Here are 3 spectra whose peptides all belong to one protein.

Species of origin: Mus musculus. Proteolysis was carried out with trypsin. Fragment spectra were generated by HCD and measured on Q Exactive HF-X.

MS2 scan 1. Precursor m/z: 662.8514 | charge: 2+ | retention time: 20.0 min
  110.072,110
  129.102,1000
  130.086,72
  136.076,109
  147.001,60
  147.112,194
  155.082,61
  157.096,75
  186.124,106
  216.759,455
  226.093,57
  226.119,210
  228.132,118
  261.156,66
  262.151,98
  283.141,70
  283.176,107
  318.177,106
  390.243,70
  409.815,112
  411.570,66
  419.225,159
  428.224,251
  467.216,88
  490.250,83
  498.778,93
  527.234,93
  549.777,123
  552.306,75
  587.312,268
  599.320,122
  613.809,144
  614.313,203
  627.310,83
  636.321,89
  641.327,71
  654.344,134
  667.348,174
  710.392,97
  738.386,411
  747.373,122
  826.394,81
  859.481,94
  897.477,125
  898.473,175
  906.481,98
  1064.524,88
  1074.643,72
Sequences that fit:
* VGRDPAAAPATGNK	0.99
Peak identities:
129.10 a2
130.09 y1-NH3
147.11 y1
157.10 b2
261.16 y2
318.18 y3
419.23 y4
428.22 b4
587.31 y6
641.33 y7-NH3
654.34 precursor-NH3++
667.35 b7
710.39 a8
738.39 b8
897.48 y10
906.48 b10

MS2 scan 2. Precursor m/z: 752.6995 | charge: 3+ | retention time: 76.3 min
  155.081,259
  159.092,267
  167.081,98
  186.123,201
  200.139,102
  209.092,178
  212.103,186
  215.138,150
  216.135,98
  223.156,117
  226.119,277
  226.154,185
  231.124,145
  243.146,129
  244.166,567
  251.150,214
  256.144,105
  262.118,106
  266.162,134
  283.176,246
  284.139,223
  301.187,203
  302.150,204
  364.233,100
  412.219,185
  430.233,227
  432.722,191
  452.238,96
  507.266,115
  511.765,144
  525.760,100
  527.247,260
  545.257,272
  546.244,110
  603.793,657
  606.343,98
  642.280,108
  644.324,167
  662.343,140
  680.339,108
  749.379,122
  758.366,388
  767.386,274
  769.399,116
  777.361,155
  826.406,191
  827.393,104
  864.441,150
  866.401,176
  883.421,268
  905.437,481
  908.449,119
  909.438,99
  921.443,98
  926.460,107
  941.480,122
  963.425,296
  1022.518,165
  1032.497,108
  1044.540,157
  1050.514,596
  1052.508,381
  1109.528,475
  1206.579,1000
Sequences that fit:
* KHWLDSPWPGFFNVDGEPK	0.98
Peak identities:
155.08 PG internal
159.09 imm. W
226.15 y2-H2O
244.17 y2
256.14 PW-CO internal
262.12 FN internal
266.16 b2
284.14 PW internal
302.15 PGF internal
412.22 y4-H2O
430.23 y4
432.72 b7++
452.24 b3
525.76 b8++
527.25 y5-H2O
545.26 y5
603.79 y11++
644.32 y6
662.34 b5-H2O
749.38 b6-H2O
758.37 y7
767.39 b6
864.44 b7
905.44 y8
1022.52 a8
1032.50 b8-H2O
1050.51 b8
1052.51 y9
1109.53 y10
1206.58 y11

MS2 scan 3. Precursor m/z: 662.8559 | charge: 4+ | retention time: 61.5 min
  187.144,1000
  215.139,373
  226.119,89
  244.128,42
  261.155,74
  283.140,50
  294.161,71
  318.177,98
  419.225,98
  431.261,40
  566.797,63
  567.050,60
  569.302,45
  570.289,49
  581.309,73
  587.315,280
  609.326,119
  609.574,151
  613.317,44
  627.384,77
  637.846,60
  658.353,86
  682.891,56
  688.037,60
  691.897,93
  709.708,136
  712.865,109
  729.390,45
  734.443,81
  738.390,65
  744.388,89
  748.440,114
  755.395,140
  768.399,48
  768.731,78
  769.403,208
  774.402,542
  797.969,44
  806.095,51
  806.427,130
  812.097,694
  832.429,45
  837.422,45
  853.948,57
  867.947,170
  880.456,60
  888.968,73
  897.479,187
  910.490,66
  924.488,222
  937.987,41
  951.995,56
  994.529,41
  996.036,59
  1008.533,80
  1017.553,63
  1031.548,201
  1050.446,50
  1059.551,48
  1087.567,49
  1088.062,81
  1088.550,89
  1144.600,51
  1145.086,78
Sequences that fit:
* TLLGHSRPIWYVGRDPAAAPATGNK	0.99
Peak identities:
187.14 a2
215.14 b2
244.13 y2-NH3
261.16 y2
294.16 y6++
318.18 y3
419.23 y4
569.30 y6-H2O
570.29 y6-NH3
587.32 y6
609.33 y23++++
609.57 y23++++ M+1
613.32 y13++
658.35 y7
688.04 b19+++
709.71 y20+++
729.39 y8
744.39 y15++
755.40 y21+++
774.40 y22+++
812.10 y23+++
837.42 y16++
880.46 y10-NH3
897.48 y10
952.00 b17-NH3++
996.04 b18++
1031.55 b19++

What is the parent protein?
2-oxoglutarate dehydrogenase-like, mitochondrial (Ogdhl, E9Q7L0).

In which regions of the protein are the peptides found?
KHWLDSPWPGFFNVDGEPK (588-606), TLLGHSRPIWYVGRDPAAAPATGNK (980-1004), VGRDPAAAPATGNK (991-1004).

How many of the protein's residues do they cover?
4% of the sequence (44 out of 1029 residues).